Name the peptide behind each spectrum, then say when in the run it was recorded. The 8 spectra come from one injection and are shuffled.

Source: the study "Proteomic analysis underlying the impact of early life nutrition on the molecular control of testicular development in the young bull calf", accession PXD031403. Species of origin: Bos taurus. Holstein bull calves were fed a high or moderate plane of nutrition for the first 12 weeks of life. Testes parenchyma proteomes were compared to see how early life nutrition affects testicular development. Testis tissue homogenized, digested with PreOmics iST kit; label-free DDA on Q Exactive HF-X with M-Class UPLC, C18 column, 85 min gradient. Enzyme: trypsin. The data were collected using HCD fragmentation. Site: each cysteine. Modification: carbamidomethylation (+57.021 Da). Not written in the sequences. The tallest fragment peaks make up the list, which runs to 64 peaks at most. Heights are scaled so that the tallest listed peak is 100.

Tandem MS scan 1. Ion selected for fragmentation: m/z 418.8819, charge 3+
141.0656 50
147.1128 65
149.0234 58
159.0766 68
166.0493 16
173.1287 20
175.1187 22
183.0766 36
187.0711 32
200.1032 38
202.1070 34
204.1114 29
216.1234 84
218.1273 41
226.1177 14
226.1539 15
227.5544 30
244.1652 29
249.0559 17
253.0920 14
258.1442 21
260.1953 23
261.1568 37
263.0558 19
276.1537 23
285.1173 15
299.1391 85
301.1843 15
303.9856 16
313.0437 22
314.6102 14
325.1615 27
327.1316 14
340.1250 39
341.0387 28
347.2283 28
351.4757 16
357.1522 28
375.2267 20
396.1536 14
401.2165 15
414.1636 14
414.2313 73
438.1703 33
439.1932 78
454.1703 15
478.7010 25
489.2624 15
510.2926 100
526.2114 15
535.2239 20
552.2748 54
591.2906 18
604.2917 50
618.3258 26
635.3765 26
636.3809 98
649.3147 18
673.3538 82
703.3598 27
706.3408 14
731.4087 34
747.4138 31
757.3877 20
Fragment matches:
y(1) 147.1128
y(2) 261.1568
b(3) 340.1250
b(4) 439.1932
y(4) 489.2624
b(5) 552.2748
y(5) 604.2917
y(6) 703.3598
Shortlist: {"SHDVIVDDLNK": "confident"}
Recorded at 39.6 min

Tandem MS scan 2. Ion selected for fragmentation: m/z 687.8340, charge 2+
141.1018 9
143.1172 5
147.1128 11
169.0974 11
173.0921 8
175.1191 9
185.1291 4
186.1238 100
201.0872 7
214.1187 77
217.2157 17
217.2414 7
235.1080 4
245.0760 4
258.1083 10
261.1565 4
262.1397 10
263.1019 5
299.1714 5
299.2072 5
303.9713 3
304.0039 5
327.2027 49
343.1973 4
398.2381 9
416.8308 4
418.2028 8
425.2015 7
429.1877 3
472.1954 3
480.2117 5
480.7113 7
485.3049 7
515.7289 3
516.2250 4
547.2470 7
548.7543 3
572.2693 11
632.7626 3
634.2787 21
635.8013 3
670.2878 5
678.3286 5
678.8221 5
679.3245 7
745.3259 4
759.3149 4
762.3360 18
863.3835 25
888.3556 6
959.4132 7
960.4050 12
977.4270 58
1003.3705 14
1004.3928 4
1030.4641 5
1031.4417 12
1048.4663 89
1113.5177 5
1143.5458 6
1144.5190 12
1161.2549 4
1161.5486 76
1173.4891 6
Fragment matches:
y(1) 175.1191
int(LA) 185.1291
a(2) 186.1238
b(2) 214.1187
int(LAN) 299.1714
a(3) 299.2072
b(3) 327.2027
b(4) 398.2381
y(3) 418.2028
y(8)-H2O^2+ 480.2117
y(9)-H2O^2+ 515.7289
y(9)-NH3^2+ 516.2250
y(4) 547.2470
y(10)-H2O^2+ 572.2693
y(5) 634.2787
precursor-H2O^2+ 678.8221
precursor-NH3^2+ 679.3245
y(6) 762.3360
y(7) 863.3835
y(8)-H2O 959.4132
y(8)-NH3 960.4050
y(8) 977.4270
y(9)-NH3 1031.4417
y(9) 1048.4663
y(10)-H2O 1143.5458
y(10)-NH3 1144.5190
y(10) 1161.5486
Shortlist: {"NVLANTQSENER": "confident"}
Recorded at 24.9 min

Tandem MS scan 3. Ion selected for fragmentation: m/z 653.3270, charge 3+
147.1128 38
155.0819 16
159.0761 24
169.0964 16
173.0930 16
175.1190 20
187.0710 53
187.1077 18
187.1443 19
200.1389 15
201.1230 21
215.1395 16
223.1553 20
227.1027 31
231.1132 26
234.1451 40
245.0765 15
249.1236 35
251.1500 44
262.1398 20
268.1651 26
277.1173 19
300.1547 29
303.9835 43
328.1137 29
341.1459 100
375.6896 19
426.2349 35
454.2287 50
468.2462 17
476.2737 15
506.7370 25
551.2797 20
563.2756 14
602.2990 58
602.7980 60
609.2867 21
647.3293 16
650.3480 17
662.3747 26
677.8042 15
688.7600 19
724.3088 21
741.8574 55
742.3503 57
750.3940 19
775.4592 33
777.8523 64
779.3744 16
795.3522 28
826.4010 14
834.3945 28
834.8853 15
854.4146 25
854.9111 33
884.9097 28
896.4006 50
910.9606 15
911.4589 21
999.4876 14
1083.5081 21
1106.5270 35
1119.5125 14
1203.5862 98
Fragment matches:
y(1) 147.1128
y(3)-H2O^2+ 173.0930
a(2) 223.1553
y(2) 234.1451
b(2) 251.1500
b(6)^2+ 375.6896
y(4) 476.2737
b(8)^2+ 506.7370
b(9)^2+ 563.2756
precursor-H2O^3+ 647.3293
b(12)^2+ 741.8574
y(14)^2+ 854.4146
y(14)^2+ isotope 854.9111
y(15)^2+ 910.9606
y(15)^2+ isotope 911.4589
Shortlist: {"HLMRPDFDLLEDIESK": "confident"}
Probable second peptide in the scan: DAIPENLPPLTADFAEDK, 3+, precursor 652.66. Ions: b(2) 187.0710, y(2) 262.1398, b(3) 300.1547, y(5) 609.2867, y(7) 795.3522, y(8) 896.4006, y(11) 1203.5862
Recorded at 92.5 min

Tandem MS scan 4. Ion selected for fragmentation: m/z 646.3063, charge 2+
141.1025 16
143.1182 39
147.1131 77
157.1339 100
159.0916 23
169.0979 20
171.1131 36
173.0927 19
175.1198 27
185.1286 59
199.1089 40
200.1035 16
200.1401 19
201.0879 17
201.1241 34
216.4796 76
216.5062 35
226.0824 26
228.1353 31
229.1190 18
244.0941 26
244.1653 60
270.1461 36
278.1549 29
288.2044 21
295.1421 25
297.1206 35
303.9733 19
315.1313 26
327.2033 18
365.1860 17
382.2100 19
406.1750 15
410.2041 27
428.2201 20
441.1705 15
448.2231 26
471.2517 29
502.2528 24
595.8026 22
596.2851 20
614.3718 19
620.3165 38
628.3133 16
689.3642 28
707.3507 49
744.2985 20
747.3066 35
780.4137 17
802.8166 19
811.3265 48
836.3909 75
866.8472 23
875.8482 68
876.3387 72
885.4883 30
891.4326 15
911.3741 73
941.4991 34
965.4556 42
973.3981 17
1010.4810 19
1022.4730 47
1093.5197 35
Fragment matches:
imm W 159.0916
a(2) 171.1131
y(1) 175.1198
b(2) 199.1089
b(3) 270.1461
y(6) 620.3165
y(7) 707.3507
y(8) 836.3909
y(9) 1022.4730
y(10) 1093.5197
Shortlist: {"TPAWESPYAGGR": "confident"}
Recorded at 48.5 min

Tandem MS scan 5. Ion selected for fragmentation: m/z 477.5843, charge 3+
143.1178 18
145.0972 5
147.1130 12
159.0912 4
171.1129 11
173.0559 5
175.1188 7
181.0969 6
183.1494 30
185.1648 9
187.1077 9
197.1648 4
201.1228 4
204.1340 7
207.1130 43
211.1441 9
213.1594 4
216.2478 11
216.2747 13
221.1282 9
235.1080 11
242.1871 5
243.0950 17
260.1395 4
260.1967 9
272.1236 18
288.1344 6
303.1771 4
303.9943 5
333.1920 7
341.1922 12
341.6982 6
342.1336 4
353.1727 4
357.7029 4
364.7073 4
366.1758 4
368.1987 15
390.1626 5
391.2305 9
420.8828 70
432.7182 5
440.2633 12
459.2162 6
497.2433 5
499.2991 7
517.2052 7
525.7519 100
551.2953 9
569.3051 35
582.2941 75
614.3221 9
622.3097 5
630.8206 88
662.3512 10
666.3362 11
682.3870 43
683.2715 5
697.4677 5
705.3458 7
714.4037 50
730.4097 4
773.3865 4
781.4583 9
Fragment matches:
a(2) 143.1178
b(2) 171.1129
y(1) 175.1188
y(3) 303.1771
y(6)^2+ 368.1987
y(11)^3+ 420.8828
y(7)^2+ 432.7182
y(8)^2+ 497.2433
y(9)^2+ 525.7519
y(10)^2+ 582.2941
y(11)-NH3^2+ 622.3097
y(11)^2+ 630.8206
y(12)^2+ 666.3362
Shortlist: {"VAPLGEEFREGAR": "confident"}
Recorded at 46.9 min

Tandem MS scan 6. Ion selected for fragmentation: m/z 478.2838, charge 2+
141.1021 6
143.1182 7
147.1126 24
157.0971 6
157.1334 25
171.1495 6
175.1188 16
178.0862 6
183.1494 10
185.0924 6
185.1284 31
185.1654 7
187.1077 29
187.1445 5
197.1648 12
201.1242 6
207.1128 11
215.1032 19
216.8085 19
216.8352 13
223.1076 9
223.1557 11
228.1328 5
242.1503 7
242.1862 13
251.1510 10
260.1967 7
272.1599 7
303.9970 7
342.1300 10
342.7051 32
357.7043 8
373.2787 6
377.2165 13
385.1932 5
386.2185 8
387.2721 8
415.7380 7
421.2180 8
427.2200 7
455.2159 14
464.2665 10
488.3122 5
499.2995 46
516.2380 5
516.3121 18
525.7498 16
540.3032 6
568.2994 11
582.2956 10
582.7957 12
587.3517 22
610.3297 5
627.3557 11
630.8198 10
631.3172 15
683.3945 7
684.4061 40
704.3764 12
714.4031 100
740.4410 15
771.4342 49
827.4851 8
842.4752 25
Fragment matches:
a(2) 157.1334
y(1) 175.1188
b(2) 185.1284
b(3) 272.1599
y(6)^2+ 342.7051
y(7)-H2O^2+ 377.2165
y(7)^2+ 386.2185
y(3) 387.2721
y(4) 516.3121
y(5) 587.3517
y(6) 684.4061
y(7) 771.4342
y(8) 842.4752
Shortlist: {"IASPAEVIR": "confident"}
Recorded at 47.1 min

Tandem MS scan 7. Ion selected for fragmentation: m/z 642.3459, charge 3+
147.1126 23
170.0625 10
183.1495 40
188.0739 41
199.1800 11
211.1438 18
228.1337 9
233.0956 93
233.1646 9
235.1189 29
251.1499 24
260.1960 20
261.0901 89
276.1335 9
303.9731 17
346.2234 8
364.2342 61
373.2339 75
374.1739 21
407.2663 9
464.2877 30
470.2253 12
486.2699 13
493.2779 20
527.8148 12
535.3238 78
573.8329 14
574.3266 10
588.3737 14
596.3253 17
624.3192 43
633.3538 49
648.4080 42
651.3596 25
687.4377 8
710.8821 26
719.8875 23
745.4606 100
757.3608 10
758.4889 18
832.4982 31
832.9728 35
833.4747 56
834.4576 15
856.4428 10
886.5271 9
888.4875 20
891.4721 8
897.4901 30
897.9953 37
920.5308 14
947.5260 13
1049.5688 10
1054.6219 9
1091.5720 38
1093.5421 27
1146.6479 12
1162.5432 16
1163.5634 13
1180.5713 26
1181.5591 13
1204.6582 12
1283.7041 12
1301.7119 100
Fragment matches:
y(1) 147.1126
int(PL-CO) 183.1495
int(PL) 211.1438
a(2) 233.0956
int(HP) 235.1189
int(LH) 251.1499
y(2) 260.1960
b(2) 261.0901
int(AGF) 276.1335
int(LLH) 364.2342
y(7)^2+ 373.2339
b(3) 374.1739
y(3) 407.2663
y(4) 464.2877
int(PLGSD) 470.2253
int(PIAGF) 486.2699
int(ELLH) 493.2779
y(5) 535.3238
a(5) 596.3253
b(5) 624.3192
y(6) 648.4080
y(13)^2+ 651.3596
y(14)-H2O^2+ 710.8821
y(14)^2+ 719.8875
y(7) 745.4606
y(8) 832.4982
y(16)^2+ 832.9728
y(16)^2+ isotope 833.4747
b(7) 834.4576
y(17)-H2O^2+ 888.4875
b(8) 891.4721
y(17)^2+ 897.4901
y(17)^2+ isotope 897.9953
y(9) 947.5260
y(11) 1091.5720
b(10) 1093.5421
b(11) 1180.5713
y(12) 1204.6582
y(13)-H2O 1283.7041
y(13) 1301.7119
Shortlist: {"MELLHPLGSDSPIAGFLK": "confident"}
Recorded at 98.6 min

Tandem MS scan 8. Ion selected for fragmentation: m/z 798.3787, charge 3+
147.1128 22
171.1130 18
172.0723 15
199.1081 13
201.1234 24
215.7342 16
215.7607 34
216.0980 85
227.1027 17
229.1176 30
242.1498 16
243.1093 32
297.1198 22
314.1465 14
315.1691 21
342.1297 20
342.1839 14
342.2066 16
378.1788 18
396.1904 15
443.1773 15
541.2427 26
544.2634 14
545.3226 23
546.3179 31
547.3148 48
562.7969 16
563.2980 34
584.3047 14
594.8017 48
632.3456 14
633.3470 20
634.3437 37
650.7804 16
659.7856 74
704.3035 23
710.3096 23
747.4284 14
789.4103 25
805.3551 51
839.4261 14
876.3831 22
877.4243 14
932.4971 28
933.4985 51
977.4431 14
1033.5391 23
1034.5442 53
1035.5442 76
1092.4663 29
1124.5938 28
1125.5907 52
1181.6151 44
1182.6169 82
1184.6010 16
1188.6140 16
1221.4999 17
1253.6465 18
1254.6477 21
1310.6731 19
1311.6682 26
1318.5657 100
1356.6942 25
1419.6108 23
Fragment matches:
y(1) 147.1128
y(2)-NH3 201.1234
b(2) 216.0980
b(3) 315.1691
int(PED) 342.1297
y(3) 378.1788
int(TPED) 443.1773
y(4) 541.2427
b(6)-H2O 584.3047
y(11)-H2O^2+ 650.7804
y(11)^2+ 659.7856
y(5) 704.3035
y(12)^2+ 710.3096
y(6) 805.3551
y(7) 876.3831
y(8) 977.4431
y(9) 1092.4663
y(10) 1221.4999
y(11) 1318.5657
y(12) 1419.6108
Shortlist: {"SQVSLSVSSVTPEDTATYYCAK": "confident"}
Recorded at 70.6 min